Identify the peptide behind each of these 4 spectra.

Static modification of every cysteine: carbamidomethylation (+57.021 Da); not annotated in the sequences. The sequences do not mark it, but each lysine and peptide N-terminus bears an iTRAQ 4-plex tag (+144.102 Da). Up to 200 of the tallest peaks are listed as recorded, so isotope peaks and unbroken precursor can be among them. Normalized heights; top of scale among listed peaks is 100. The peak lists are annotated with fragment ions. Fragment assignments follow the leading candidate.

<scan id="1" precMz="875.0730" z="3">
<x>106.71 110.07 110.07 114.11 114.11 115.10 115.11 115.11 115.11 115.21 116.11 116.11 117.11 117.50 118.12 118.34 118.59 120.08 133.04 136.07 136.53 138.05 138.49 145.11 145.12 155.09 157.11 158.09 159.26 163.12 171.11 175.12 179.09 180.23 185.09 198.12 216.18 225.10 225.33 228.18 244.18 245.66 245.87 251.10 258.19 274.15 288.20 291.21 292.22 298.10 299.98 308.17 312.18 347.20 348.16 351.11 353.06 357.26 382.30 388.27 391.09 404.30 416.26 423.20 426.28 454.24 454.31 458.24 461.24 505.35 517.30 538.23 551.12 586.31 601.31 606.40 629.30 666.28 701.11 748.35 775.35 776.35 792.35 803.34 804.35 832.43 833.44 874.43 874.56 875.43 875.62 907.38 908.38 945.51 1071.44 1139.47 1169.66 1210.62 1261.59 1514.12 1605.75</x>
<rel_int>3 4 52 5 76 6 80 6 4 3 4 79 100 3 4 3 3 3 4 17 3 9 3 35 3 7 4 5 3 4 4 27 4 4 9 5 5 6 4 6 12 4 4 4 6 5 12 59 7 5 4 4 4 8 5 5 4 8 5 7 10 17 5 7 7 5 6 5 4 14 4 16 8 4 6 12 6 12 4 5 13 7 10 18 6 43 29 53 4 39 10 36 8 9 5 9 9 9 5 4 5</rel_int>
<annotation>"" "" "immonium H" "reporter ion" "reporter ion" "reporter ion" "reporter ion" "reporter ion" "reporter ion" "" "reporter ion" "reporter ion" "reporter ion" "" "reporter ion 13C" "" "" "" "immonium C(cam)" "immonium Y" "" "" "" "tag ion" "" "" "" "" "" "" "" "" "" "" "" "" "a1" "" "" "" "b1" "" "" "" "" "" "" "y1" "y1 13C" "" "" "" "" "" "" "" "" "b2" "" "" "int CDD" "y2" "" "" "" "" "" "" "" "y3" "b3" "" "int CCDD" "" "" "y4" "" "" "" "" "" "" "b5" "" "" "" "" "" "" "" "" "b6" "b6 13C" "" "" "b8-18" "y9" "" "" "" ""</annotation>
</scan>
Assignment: VLCCDDYSHCPTTTYTTIK (0.99)
Calculated mass: 2622.2008 Da; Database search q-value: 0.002

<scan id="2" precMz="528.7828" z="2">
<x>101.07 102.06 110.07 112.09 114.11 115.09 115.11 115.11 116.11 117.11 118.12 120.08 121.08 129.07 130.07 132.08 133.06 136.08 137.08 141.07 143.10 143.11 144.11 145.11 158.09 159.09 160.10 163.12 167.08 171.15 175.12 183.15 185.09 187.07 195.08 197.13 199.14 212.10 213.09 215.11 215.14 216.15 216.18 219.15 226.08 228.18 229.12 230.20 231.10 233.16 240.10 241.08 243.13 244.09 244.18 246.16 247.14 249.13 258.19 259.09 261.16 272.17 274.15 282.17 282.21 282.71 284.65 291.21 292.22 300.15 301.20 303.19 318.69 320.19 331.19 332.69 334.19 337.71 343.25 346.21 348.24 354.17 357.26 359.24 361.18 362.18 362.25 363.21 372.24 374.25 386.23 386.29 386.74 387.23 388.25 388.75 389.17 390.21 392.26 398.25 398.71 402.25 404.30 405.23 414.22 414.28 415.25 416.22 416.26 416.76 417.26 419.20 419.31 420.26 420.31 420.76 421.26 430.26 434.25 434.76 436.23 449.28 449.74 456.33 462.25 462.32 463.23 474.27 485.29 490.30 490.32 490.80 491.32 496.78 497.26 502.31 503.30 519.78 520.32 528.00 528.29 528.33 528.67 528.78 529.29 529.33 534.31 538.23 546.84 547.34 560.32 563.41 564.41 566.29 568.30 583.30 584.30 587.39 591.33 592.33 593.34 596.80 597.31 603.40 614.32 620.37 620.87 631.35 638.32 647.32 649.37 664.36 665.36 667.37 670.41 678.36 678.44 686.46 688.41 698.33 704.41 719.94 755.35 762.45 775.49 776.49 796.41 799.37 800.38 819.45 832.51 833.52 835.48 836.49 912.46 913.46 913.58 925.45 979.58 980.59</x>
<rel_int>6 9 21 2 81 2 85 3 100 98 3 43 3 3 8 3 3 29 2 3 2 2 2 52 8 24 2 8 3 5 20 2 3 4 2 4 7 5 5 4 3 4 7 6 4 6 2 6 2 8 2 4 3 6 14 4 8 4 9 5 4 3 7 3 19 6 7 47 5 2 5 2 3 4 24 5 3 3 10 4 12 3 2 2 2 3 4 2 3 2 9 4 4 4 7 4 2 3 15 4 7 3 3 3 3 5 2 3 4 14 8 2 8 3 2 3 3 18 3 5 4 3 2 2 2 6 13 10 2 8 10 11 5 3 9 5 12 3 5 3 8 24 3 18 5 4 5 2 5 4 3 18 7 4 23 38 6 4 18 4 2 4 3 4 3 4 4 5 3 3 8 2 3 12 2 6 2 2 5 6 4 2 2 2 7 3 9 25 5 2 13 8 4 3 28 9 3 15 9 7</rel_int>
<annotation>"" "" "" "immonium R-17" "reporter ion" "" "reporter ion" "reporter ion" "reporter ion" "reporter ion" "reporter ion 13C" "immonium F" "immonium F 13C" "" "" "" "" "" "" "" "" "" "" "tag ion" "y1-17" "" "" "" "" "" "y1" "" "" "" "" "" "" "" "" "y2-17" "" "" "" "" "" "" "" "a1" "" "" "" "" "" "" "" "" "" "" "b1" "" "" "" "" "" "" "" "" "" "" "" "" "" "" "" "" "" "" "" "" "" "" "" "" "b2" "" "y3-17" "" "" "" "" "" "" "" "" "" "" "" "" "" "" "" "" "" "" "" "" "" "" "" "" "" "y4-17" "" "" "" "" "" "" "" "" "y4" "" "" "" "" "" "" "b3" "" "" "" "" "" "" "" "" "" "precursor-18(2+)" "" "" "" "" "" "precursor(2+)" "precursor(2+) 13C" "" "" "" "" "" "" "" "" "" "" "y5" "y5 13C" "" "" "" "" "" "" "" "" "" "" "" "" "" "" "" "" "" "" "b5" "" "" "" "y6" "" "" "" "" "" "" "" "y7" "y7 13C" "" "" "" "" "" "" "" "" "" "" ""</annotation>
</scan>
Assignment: ITDFGFGR (0.99)
Calculated mass: 1055.5522 Da; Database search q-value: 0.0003

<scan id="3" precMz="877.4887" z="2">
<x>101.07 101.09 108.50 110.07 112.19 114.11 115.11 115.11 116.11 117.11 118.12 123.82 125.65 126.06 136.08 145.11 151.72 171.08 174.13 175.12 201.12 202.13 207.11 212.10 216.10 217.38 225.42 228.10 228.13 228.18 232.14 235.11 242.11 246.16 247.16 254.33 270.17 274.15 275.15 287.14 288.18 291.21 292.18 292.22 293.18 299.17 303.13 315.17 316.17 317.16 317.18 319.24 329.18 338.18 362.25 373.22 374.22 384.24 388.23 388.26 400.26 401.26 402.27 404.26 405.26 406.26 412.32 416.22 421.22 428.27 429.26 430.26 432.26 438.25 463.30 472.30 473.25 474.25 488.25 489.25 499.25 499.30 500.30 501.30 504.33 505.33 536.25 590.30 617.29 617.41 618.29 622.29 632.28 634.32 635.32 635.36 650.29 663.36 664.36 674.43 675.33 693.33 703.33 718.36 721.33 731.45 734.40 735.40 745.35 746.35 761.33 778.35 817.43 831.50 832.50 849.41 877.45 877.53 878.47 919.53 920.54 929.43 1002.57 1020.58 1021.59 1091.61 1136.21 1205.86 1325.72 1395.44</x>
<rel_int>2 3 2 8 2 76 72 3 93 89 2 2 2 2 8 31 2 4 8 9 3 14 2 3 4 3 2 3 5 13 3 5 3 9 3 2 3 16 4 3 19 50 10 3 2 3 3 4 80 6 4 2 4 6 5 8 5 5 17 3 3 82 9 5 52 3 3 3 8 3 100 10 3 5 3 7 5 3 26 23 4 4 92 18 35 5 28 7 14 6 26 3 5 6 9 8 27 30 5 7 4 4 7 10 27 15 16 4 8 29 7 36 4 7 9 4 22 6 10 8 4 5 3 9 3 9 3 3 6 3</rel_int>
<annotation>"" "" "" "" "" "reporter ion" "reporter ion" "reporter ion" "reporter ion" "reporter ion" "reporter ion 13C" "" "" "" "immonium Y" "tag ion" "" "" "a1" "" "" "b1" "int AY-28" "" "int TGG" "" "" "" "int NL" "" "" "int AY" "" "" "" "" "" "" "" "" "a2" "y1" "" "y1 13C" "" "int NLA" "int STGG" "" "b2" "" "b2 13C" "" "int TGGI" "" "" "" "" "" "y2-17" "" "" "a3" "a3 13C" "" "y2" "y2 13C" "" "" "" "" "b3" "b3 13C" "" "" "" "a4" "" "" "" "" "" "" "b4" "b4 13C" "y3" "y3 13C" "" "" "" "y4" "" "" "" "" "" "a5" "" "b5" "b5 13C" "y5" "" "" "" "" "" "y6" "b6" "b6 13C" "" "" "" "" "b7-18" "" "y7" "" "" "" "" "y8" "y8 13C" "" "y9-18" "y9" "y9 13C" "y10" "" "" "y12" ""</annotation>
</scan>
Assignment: GNLAYATSTGGIVNK (0.99)
Calculated mass: 1752.9614 Da; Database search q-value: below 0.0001

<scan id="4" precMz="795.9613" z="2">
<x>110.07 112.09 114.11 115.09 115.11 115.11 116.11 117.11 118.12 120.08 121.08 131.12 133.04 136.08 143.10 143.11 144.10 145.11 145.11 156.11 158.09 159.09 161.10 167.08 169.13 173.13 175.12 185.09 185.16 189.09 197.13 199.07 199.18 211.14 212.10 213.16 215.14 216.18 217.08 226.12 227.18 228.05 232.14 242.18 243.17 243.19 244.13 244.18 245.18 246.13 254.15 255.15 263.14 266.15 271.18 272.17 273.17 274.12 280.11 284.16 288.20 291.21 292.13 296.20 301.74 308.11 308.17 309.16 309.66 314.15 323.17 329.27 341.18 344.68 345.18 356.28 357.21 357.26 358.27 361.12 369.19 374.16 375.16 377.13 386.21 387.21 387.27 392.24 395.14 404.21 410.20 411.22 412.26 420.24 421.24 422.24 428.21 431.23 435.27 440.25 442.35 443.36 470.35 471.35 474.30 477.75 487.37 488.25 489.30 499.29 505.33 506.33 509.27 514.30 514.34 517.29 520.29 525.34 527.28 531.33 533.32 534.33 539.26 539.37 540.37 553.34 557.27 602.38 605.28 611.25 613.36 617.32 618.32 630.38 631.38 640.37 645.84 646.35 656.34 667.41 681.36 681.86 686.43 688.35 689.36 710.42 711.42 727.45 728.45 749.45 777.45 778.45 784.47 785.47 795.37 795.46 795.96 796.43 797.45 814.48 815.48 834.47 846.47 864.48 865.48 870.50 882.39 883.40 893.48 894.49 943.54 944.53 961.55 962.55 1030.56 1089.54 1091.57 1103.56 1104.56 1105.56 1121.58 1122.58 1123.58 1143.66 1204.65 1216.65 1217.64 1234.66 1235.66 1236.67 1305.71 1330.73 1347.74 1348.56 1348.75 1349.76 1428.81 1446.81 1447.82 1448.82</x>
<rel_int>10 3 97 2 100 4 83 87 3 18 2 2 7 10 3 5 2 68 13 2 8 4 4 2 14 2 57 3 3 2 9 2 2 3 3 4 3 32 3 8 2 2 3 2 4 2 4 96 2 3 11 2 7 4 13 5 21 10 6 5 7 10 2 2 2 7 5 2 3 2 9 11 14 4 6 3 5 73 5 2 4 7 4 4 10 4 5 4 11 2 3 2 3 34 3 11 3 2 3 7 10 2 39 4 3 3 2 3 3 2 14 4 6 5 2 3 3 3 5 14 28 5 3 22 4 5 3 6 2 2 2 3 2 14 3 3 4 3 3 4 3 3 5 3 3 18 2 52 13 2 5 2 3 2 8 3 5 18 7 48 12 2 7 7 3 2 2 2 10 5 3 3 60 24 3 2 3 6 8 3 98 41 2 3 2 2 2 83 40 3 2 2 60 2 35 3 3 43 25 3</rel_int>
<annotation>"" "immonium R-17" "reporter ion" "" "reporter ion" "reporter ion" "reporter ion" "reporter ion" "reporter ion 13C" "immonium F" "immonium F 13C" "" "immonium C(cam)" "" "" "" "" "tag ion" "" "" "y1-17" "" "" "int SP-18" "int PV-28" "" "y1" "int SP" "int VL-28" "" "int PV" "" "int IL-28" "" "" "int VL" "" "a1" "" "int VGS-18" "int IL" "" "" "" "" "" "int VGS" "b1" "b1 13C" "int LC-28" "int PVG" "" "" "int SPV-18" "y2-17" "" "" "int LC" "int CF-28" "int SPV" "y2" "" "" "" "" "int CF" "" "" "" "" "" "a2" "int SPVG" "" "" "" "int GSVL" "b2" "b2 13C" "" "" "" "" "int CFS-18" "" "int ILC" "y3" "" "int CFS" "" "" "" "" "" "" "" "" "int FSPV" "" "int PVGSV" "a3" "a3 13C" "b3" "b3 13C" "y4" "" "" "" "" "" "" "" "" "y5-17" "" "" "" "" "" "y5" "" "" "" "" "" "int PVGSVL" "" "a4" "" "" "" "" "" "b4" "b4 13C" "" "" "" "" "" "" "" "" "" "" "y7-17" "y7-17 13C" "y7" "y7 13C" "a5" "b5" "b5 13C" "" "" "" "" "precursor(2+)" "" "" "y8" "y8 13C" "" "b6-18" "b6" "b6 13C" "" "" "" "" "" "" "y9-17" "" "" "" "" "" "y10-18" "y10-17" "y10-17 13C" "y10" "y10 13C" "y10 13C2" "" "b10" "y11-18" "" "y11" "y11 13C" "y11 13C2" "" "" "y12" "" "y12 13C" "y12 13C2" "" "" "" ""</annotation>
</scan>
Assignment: VILCFSPVGSVLR (0.99)
Calculated mass: 1589.9085 Da; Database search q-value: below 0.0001

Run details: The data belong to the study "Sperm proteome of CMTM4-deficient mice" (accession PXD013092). The sample comes from Mus musculus. Conditions of this sample: material: sperm; itraq mix: Cmtm4 knockout and wild type. The protein sample was treated with trypsin for digestion. The mass spectrometer used for acquisition was Q Exactive.